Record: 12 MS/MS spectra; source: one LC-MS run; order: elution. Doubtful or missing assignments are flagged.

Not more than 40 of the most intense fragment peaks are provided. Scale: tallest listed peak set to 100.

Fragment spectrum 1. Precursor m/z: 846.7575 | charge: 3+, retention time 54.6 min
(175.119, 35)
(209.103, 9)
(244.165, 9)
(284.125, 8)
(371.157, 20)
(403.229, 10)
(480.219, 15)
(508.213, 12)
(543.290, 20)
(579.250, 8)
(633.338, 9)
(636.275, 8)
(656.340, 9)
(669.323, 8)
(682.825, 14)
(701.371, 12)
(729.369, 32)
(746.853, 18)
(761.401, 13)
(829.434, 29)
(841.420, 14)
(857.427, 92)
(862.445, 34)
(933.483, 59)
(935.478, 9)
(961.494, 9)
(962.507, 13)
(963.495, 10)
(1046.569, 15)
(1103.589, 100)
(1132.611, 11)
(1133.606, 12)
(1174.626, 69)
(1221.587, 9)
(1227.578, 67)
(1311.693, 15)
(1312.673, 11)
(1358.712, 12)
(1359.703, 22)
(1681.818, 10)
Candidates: {"GRDVLWQ(+0.98)PGTDHAGIATQMVVER selected as M+1": 0.65, "GRDVLWQPGTDHAGIATQMVVER selected as M+2": 0.20}
Precursor neutral mass: 2537.251 Da (M+1 peak)
Explained peaks for the first candidate:
y10	1103.589
y11	1174.626
y8	933.483
y1	175.119
y7	862.445
int. PGTD	371.157
y10-18^2	543.290
y9	1046.569
y12	1311.693
y16^2	841.420
y6	761.401
int. PGTDH	508.213
y3	403.229
y16	1681.818
int. HA	209.103
y12^2	656.340
y5	633.338
b8-18	935.478
int. PGTDHA	579.250
int. Q(+0.98)PG	284.125

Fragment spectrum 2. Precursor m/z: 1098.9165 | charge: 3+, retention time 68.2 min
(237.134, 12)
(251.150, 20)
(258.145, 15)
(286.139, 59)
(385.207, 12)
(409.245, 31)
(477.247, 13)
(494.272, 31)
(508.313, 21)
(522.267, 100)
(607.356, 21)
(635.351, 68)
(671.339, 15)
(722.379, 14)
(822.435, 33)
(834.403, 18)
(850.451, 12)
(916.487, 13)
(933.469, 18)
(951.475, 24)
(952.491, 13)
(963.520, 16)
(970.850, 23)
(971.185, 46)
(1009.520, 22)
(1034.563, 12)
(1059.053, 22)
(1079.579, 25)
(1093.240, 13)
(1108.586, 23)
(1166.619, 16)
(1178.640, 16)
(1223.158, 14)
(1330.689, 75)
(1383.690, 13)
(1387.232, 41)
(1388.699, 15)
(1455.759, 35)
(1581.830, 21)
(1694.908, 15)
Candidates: {"DGLVHISQLSQGRPE(+14.02)TVGEVVKEGQEVYVK": 0.50, "DGLVHISQLSQGR(+14.02)PETVGEVVKEGQEVYVK": 0.25, "other": 0.25}
Precursor neutral mass: 3293.728 Da
Explained peaks for the first candidate:
b5	522.267
y24^2	1330.689
b6	635.351
b3	286.139
y25^2	1387.232
y26^2	1455.759
y7	822.435
y3	409.245
a5	494.272
y9	1079.579
y8	951.475
b21^2	1108.586
b19^2	1009.520
b20^2	1059.053
y29-17^2	1581.830
a6	607.356
y4	508.313
int. HI	251.150
y8-18	933.469
y21^2	1166.619
b9	963.520
a3	258.145
b7	722.379
y22^2	1223.158
precursor-17^3	1093.240
b17^2	916.487
y17^2	952.491
int. VH	237.134
b8	850.451
b4	385.207

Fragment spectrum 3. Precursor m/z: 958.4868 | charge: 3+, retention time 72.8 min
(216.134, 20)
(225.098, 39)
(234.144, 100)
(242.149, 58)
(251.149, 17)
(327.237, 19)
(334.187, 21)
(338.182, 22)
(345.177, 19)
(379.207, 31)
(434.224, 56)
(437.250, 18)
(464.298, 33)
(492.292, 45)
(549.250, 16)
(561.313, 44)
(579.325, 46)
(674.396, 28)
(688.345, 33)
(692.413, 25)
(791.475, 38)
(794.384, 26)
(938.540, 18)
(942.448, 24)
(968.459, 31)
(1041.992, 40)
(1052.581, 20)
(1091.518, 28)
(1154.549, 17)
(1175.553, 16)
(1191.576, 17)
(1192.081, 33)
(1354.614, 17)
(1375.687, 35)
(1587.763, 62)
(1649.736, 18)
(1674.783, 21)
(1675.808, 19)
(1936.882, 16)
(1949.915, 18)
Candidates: no confident match
Precursor neutral mass: 2872.439 Da

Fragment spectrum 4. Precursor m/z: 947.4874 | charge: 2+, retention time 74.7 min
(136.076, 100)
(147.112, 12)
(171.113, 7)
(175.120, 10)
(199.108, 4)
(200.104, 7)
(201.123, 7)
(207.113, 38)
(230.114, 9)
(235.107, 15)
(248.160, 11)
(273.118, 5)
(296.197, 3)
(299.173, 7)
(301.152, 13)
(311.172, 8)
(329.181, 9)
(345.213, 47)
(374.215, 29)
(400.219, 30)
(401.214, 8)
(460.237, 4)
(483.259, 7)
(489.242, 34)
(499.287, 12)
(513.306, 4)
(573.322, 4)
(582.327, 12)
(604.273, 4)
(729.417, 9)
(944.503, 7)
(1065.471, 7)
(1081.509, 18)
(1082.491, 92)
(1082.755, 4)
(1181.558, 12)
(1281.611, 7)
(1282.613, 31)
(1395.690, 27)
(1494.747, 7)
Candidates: {"VTQAVITVPAYFN(+0.98)DAQR": 0.99}
Error: -1.6 ppm; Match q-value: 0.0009; Precursor neutral mass: 1892.960 Da
Explained peaks:
Imm-Y	136.076
y9	1082.491
int. AY-28	207.113
y4	489.242
y11	1282.613
b4	400.219
y3	374.215
y12	1395.690
int. AY	235.107
int. TQA	301.152
y10	1181.558
b5	499.287
y1	175.120
b3	329.181
int. TQ	230.114
b3-18	311.172
int. QAV	299.173
b2	201.123
int. AV	171.113
int. QA	200.104
y13	1494.747
y9-17	1065.471
y5	604.273

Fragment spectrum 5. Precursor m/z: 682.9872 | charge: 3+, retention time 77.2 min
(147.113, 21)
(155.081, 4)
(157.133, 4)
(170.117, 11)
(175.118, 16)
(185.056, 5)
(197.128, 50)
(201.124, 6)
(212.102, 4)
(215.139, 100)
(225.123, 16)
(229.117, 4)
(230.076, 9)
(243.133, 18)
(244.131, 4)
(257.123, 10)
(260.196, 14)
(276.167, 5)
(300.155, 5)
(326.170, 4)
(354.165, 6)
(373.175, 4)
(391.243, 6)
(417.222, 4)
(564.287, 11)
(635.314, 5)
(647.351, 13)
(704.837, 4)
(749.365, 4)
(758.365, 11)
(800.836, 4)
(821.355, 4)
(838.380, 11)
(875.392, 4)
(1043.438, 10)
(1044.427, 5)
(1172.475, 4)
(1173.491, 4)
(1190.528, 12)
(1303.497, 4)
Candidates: {"EIELEDKFENMGAQMLK + a sodium ion in place of a proton (+21.982 Da) (site open)": 0.40, "other": 0.60}
Precursor neutral mass: 2045.940 Da
Explained peaks:
a2	215.139
y1	147.113
b2	243.133
b2-18	225.123
y2	260.196
y6	647.351
y10	1190.528
y14^2	838.380
int. GAQ	257.123
y3	391.243
b3-18	354.165
y10-17	1173.491

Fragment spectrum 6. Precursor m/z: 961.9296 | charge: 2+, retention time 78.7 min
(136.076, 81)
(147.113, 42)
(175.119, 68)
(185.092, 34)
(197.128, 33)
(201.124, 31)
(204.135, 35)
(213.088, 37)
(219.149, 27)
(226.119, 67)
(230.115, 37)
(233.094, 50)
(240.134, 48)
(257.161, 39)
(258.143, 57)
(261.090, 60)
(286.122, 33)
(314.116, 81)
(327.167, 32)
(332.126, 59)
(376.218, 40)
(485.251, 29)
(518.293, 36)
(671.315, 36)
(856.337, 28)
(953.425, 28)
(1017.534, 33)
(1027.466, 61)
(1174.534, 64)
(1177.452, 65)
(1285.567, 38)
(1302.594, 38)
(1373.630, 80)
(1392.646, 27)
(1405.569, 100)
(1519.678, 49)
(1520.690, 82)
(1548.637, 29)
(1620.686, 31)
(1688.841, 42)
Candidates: {"EMAAFAQFGSDLDAATQK plus a sodium ion in place of a proton (+21.982 Da), site not determined": 0.90}
Precursor neutral mass: 1921.845 Da
Explained peaks:
b13	1405.569
y14	1520.690
b3-18	314.116
y13	1373.630
y11	1174.534
y10	1027.466
b2	261.090
b3	332.126
y2-17	258.143
a2	233.094
y1	147.113
y3	376.218
y2-18	257.161
y12-17	1285.567
y12	1302.594
int. TQ	230.115
y5	518.293
b9	953.425

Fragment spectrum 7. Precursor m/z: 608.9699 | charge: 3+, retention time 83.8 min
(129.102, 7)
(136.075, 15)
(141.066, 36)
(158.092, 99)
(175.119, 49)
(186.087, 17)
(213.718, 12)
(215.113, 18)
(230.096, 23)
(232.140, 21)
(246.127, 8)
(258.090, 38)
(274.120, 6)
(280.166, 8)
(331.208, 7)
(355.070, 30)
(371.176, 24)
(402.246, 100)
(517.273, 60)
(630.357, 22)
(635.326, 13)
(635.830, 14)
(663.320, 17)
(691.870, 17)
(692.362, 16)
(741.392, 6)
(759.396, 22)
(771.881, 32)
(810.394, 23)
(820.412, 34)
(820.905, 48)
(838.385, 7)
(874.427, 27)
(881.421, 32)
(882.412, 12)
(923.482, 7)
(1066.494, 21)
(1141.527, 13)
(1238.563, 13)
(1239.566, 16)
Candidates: unassigned
Precursor neutral mass: 1823.888 Da

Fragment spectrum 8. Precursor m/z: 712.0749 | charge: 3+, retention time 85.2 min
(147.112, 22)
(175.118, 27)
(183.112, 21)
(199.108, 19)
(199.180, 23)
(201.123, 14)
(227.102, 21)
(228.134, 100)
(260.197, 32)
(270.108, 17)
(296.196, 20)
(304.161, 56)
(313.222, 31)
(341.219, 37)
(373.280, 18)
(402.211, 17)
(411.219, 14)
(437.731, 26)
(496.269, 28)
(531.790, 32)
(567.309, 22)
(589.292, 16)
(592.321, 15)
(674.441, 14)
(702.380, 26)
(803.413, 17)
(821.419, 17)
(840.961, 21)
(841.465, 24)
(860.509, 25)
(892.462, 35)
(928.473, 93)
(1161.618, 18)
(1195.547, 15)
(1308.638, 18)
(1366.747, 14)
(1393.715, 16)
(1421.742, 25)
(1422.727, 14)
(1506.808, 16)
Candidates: unknown
Precursor neutral mass: 2133.203 Da

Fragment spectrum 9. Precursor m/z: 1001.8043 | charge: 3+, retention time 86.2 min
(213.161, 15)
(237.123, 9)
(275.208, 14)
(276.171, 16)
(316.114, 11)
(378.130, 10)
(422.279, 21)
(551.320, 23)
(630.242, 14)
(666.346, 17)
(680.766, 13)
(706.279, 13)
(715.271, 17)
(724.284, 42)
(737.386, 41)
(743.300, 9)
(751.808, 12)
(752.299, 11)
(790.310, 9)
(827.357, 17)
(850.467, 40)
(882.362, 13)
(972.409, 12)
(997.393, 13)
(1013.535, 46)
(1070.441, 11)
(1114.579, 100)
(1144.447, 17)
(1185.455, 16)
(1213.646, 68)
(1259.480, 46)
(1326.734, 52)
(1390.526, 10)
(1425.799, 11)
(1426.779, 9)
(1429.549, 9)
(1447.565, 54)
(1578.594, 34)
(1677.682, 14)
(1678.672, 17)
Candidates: {"STN(+0.98)GDTHLGGEDFDMLLVSYLADEFKK": 0.75, "other": 0.25}
Precursor neutral mass: 3002.391 Da
Explained peaks:
b14	1447.565
y8	1013.535
b14^2	724.284
y6	737.386
y7	850.467
b15	1578.594
y4	551.320
y3	422.279
y5	666.346
b14-18^2	715.271
b8	827.357
int. FK	276.171
b12	1185.455
int. LV	213.161
y2	275.208
b11	1070.441
int. ADE	316.114
y12	1425.799
int. DFD	378.130
b14-18	1429.549

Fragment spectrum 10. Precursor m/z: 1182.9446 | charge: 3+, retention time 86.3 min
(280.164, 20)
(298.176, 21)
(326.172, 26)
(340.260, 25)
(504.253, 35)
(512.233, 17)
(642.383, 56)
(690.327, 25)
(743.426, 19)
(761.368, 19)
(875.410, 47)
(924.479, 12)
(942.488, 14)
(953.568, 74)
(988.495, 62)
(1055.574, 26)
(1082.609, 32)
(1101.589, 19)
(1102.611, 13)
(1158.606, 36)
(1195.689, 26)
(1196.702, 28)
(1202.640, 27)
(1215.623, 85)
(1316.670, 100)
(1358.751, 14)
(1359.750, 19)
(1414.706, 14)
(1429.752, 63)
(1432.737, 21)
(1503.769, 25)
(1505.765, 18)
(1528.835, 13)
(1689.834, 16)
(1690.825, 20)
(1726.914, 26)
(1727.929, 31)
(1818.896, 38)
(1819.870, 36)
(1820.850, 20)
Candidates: {"IILVNSNPATIMTDPDLADATYIEPITPEVVAK, carrying a sodium ion in place of a proton (+21.982 Da) at an undetermined site": 0.40, "other": 0.60}
Precursor neutral mass: 3545.812 Da
Explained peaks:
y9	953.568
y6	642.383
y10	1082.609
y11 isotope	1196.702
y11	1195.689
int. PDL	326.172
b3	340.260
y12 isotope	1359.750
y7	743.426
b14	1505.765
int. PDLAD	512.233
y12	1358.751

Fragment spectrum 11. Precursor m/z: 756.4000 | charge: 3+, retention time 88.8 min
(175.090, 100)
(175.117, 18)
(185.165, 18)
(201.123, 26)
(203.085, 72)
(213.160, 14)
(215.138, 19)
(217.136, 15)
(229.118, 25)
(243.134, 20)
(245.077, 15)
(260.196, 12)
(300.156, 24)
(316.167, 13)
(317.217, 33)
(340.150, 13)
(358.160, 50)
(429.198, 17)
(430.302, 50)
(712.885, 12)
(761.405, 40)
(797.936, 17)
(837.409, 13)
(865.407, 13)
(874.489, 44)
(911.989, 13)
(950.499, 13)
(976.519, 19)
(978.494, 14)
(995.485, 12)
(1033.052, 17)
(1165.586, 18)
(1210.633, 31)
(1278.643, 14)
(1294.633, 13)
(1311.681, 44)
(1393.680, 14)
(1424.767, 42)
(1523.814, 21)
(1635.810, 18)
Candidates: unidentified
Precursor neutral mass: 2266.178 Da

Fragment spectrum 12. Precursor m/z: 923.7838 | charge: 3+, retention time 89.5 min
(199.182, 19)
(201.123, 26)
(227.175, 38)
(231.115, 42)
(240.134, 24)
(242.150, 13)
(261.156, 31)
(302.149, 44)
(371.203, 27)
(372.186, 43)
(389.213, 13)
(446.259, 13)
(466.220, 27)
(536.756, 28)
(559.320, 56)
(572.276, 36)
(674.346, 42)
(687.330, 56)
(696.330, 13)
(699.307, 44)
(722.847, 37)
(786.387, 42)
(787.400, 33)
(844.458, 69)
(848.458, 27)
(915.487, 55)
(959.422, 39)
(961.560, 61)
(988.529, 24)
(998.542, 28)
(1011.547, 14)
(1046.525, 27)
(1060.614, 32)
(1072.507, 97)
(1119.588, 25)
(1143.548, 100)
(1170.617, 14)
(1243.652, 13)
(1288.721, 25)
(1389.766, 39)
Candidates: {"FPDPGANPYLAFTAM(+15.99)LMAGLDGIQNK selected as M+1": 0.85, "other": 0.15}
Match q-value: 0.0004; Precursor neutral mass: 2768.330 Da (M+1 peak)
Explained peaks:
b11	1143.548
b10	1072.507
y8	844.458
y5	559.320
y9	915.487
b7	699.307
y3-17	372.186
y6	674.346
b9	959.422
y2	261.156
y10	1046.525
y3-18	371.203
y3	389.213
int. IQ	242.150

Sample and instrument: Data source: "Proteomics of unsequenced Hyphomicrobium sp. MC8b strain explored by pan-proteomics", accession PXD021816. The specimen is from Hyphomicrobium sp. MC8b. Sample details: strain: MC8b; material: cells; medium: mineral minimal medium; time: exponential phase; genome: PRJEB40967. enzyme=trypsin. Data were collected on Q Exactive HF.